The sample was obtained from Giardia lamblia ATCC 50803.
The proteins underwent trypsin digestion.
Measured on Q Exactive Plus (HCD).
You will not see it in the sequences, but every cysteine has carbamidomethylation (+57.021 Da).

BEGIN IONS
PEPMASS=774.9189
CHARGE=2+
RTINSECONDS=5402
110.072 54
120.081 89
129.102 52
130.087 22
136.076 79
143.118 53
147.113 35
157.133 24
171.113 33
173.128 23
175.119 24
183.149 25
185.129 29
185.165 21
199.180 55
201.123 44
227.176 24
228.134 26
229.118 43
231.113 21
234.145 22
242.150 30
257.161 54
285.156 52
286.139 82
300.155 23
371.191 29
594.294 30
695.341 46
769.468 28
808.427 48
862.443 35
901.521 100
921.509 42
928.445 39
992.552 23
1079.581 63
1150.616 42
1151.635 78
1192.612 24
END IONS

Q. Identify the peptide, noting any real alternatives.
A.
- AVDLASALLTSCISK (firm, 99%)

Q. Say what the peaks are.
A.
y1: 147.113
y2: 234.145
y5: 594.294
y6: 695.341
y7: 808.427
y8: 921.509
y9: 992.552
y10: 1079.581
y11: 1150.616
b2: 171.113
b3: 286.139
y1-H2O: 129.102
y1-NH3: 130.087
a2: 143.118
int. DLA: 300.155

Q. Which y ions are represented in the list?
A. y1, y2, y5, y6, y7, y8, y9, y10 and y11.